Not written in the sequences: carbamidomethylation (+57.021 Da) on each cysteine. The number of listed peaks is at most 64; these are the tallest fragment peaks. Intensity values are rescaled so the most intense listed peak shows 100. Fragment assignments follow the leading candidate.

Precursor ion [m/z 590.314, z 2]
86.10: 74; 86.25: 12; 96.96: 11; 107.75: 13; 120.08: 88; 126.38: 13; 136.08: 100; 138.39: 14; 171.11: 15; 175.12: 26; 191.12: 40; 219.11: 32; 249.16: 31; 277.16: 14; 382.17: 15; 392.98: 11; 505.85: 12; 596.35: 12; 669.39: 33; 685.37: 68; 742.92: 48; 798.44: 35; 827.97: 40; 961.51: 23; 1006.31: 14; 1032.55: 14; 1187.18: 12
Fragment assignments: 136.08 Imm-Y; 120.08 Imm-F; 86.10 Imm-L/I; 685.37 y_5+; 191.12 a_2+; 798.44 y_6+; 219.11 b_2+; 249.16 int(YI-CO); 175.12 y_1+; 961.51 y_7+; 382.17 b_3+; 1032.55 y_8+; 277.16 int(YI)
First choice: FAYIYIFSR (prob. 99%)
Theoretical neutral mass: 1178.6124 Da; Backbone bonds with an ion: 5 of 8; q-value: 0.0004; Precursor neutral mass: 1178.613 Da; Residues whose order the peaks leave open: Y5-S8

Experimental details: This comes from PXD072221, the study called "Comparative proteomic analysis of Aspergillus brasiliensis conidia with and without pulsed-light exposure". Sample source (organism): Aspergillus brasiliensis CBS 101740. Proteins briefly migrated in SDS-PAGE, excised as a single band, cysteines alkylated, trypsin digested; label-free LC-MS/MS on a Q Exactive HF. The sample: strain: CBS 101740; material: conidia; treatment: untreated control; dose: 0 J/cm2. Peptides were generated by digestion with trypsin. Mass spectrometer: Q Exactive HF.